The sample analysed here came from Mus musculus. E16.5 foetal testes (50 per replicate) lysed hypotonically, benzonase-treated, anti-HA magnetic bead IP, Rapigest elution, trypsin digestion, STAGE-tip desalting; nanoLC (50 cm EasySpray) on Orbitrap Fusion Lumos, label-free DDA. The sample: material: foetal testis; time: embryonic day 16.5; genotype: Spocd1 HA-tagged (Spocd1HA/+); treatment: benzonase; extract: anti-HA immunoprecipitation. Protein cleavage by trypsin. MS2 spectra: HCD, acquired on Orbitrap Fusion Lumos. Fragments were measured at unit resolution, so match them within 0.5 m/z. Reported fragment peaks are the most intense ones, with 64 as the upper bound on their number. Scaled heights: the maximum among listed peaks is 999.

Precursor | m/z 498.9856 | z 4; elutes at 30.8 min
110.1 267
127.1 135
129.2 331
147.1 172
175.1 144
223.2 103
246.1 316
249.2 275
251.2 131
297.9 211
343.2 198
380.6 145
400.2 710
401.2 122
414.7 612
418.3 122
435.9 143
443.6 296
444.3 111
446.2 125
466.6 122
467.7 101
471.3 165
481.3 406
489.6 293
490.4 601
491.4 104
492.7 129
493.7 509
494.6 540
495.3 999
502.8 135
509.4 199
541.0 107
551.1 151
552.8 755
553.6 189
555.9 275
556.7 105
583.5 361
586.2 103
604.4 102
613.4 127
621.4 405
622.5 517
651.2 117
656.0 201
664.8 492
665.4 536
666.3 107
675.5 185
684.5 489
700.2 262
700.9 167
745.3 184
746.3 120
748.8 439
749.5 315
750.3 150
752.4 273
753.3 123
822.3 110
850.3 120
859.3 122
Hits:
- RADGPPASHDGGDRSAAEAR [0.99]
Elemental formula: C78H125N31O31 | Calculated mass: 1991.9158 Da | Bond coverage: 12 of 19 | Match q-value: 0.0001 | From protein: TBC1 domain family member 10B (Tbc1d10b, Q8BHL3) | Location: 774-793
Peak annotations:
- 495.3: y10++
- 552.8: y11++
- 400.2: b4
- 414.7: y12+++
- 494.6: precursor-H2O++++
- 664.8: y13++
- 748.8: y15++
- 621.4: y12++
- 129.2: a1
- 246.1: y2
- 249.2: b5++
- 752.4: b8
- 110.1: immonium H
- 700.2: y14++
- 297.9: b6++
- 343.2: b3
- 175.1: y1
- 502.8: b10++
- 446.2: y4
- 753.3: b8 13C
- 401.2: b4 13C
- 604.4: y6